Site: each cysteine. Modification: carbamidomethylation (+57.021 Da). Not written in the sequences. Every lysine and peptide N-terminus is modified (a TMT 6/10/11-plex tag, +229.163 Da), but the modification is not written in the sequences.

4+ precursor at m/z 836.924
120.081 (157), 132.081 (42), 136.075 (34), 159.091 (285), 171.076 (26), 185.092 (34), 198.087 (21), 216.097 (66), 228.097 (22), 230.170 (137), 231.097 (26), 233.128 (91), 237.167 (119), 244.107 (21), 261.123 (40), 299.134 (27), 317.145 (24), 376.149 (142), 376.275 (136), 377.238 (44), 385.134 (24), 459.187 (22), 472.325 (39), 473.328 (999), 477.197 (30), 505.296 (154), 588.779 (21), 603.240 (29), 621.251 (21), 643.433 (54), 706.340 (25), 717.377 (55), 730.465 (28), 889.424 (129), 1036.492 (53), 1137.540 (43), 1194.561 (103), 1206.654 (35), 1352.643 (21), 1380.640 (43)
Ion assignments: 120.081 = Imm-F; 136.075 = Imm-Y; 159.091 = Imm-W; 198.087 = int(TN-H2O); 216.097 = int(TN); 230.170 = intact tag; 231.097 = int(TE); 233.128 = int(PY-CO); 237.167 = y2++; 244.107 = int(GW); 261.123 = int(PY); 299.134 = int(TTN-H2O); 317.145 = int(TTN); 376.149 = int(PYD); 376.275 = y1; 377.238 = b1; 385.134 = int(PDGD); 473.328 = y2; 477.197 = int(PYDT); 505.296 = b2; 621.251 = int(PYDTSG); 643.433 = y4; 717.377 = b4; 730.465 = y5; 889.424 = b6; 1036.492 = b7; 1137.540 = b8; 1194.561 = b9; 1206.654 = y9; 1352.643 = a10; 1380.640 = b10
Match: FQPDGDFTGWTTNTEVLPYDTSGIPK
Chance of being right: 99%
Modifications: only the fixed ones | Calculated monoisotopic mass: 3343.6654 Da | Intensity explained: 92% | Backbone bonds with an ion: 13 of 25 | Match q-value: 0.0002 | Precursor neutral mass: 3343.667 Da | Order taken from the database: P3-D4, G5-D6, T11-L17, P18-T21, G23-I24

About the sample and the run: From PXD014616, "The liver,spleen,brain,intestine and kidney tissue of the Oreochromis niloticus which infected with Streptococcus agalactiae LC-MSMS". The sample originates from Oreochromis niloticus niloticus. The sample: fraction: 10. The digest was prepared with trypsin. Spectra were recorded on Q Exactive using HCD fragmentation.